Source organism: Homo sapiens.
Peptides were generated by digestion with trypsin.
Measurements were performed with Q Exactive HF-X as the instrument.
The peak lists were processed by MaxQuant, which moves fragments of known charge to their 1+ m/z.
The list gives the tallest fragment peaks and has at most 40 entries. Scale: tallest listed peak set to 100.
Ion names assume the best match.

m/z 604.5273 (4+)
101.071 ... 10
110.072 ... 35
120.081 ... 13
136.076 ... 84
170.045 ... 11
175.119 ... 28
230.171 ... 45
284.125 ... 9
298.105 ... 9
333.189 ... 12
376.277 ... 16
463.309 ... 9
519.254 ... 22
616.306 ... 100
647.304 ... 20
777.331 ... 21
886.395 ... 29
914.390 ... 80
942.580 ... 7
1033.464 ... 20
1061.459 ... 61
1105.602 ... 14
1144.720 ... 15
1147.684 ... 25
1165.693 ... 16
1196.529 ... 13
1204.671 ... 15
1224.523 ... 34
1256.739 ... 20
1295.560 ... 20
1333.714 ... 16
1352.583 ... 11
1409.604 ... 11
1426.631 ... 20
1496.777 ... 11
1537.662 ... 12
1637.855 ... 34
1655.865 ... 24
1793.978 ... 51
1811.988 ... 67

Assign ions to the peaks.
{"y1+ +R": 175.119, "y3+ +AS": 333.189, "y5+ +GE": 519.254, "y6+ +P": 616.306, "b4+": 777.331, "b5+ +H": 914.390, "b6+ +F": 1061.459, "b7+ +Y": 1224.523, "b8+ +A": 1295.560, "b9+ +G": 1352.583, "b10+ +G": 1409.604, "b11+ +Q": 1537.662, "a5+": 886.395, "a6+": 1033.464, "a7+": 1196.529, "int PGE": 284.125, "immonium Q": 101.071, "immonium H": 110.072, "immonium F": 120.081, "immonium Y": 136.076, "whole tag": 230.171}

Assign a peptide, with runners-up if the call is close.
(tmt)-EEEC(cam)HFYAGGQVYPGEASR
Est. probability: 99%

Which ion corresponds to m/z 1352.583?
Ion: b9+. m/z: 1352.583. Corresponds to the first 9 residues (EEECHFYAG), charge 1+.

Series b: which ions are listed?
b4, b5, b6, b7, b8, b9, b10 and b11.

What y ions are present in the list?
y1, y3, y5 and y6.

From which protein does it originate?
Peroxiredoxin-4 (PRDX4, Q13162), residues 48 to 66.